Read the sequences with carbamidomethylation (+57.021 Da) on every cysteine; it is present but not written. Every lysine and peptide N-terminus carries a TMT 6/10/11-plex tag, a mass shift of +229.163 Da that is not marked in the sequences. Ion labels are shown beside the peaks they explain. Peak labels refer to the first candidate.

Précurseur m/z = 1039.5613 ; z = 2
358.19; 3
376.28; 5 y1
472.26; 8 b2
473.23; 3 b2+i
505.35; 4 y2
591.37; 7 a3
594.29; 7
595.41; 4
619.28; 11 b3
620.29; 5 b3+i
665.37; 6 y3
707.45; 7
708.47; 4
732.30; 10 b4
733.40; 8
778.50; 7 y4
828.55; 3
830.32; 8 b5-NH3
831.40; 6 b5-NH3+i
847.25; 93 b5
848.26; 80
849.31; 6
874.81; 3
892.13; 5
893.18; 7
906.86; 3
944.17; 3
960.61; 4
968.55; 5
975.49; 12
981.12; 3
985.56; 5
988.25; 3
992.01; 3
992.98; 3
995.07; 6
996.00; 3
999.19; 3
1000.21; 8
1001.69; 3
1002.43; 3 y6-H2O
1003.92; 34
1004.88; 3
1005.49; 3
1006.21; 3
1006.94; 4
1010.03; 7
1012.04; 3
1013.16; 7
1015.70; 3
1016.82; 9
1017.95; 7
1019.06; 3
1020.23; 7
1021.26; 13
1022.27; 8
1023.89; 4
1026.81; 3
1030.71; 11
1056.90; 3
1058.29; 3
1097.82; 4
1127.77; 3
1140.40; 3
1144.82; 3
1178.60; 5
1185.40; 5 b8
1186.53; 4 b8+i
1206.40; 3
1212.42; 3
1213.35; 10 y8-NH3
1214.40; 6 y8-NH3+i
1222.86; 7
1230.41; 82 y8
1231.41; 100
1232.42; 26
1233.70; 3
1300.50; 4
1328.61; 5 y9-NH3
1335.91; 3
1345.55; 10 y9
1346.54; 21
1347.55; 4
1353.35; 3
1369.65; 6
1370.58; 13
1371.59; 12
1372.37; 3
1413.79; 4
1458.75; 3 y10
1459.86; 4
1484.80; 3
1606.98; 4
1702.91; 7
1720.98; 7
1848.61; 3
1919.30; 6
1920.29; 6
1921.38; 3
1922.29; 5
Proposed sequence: QNFIDPLQNLCEK with an M+1 precursor
Confidence: very likely
Other possibilities: QFNATTIPENDIEK (long shot)
More than one peptide fits the precursor and some of the fragments.
Modified residues: only the fixed ones; Calculated mass: 2076.1080 Da; Stretches of unproven order: Q1-N2, P6-Q8

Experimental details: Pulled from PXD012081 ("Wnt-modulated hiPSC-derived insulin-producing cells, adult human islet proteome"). The sample originates from Homo sapiens. Experimental condition: run type: fraction series; material: hiPSC-derived pancreatic endocrine cells and adult pancreatic islets (mixed in TMT pool); extract: basic pH reversed-phase peptide fraction. The digestion used trypsin. Instrument and fragmentation method: Orbitrap Fusion, CID. MS2 resolution: low (0.5 m/z tolerance).